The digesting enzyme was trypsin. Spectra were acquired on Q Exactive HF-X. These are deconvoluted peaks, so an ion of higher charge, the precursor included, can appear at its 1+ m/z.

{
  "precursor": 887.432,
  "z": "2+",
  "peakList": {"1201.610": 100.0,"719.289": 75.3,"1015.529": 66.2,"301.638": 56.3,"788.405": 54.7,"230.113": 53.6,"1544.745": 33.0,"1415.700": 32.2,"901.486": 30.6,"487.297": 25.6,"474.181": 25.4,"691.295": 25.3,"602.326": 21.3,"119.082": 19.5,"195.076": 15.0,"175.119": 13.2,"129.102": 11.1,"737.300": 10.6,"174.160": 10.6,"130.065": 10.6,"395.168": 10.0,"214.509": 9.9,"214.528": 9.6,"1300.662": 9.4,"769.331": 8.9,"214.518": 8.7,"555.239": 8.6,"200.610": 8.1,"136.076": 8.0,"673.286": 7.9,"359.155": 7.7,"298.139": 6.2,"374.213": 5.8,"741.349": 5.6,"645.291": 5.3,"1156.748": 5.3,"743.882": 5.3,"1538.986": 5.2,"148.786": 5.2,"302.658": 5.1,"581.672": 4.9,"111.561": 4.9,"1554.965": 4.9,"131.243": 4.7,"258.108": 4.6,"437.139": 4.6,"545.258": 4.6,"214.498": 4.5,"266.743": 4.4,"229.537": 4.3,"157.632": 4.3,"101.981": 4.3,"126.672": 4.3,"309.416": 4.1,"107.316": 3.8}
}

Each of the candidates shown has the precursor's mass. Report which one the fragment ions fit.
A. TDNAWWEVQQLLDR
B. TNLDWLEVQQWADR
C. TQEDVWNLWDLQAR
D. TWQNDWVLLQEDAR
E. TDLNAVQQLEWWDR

Candidate C, TQEDVWNLWDLQAR. For the b and y ions, the match counts are 1 for A, 1 for B, 14 for C, 2 for D and 1 for E.

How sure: 0.99
Ion assignments: y1 = 175.119, b2 = 230.113, internal QE = 258.108, b3 = 359.155, y3 = 374.213, b4 = 474.181, y4 = 487.297, b5-H2O = 555.239, y5 = 602.326, y6 = 788.405, y7 = 901.486, y8 = 1015.529, y9 = 1201.610, y10 = 1300.662, y11 = 1415.700, y12 = 1544.745